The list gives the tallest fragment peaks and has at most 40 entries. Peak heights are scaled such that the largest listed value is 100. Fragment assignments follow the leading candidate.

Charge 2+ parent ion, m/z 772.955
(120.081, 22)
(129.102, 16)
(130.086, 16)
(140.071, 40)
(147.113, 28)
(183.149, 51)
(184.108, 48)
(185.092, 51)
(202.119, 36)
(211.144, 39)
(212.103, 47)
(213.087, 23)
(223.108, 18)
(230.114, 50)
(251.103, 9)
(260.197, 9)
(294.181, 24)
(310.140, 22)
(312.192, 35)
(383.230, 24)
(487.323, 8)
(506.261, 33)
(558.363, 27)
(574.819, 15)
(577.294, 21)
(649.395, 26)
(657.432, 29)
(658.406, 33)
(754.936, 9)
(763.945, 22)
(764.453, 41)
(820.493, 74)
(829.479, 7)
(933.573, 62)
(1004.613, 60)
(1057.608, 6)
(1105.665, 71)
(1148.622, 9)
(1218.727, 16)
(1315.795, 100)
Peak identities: {"147.113": "y1", "260.197": "y2", "487.323": "y4", "558.363": "y5", "657.432": "y6", "820.493": "y7", "933.573": "y8", "1004.613": "y9", "1105.665": "y10", "1218.727": "y11", "1315.795": "y12", "658.406": "y12^2", "230.114": "b2", "129.102": "y1-H2O", "130.086": "y1-NH3", "649.395": "y12-H2O^2", "212.103": "b2-H2O", "213.087": "b2-NH3", "310.140": "b3-NH3", "202.119": "a2", "763.945": "p-H2O^2", "764.453": "p-NH3^2", "183.149": "internal PL-CO", "211.144": "internal PL", "294.181": "internal TPL-H2O", "312.192": "internal TPL", "383.230": "internal PLTA"}
Top hit: QTPLTALYVANLIK
Match confidence: 99%
Formula: C72H121N17O20 | Calculated monoisotopic mass: 1543.8974 Da | Bond coverage: 11 of 13 | Protein's organism: Homo sapiens

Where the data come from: Sampled organism(s): Homo sapiens. Sample details: method: Q Exactive, LC-MS/MS. The technique used to fragment the peptides was HCD.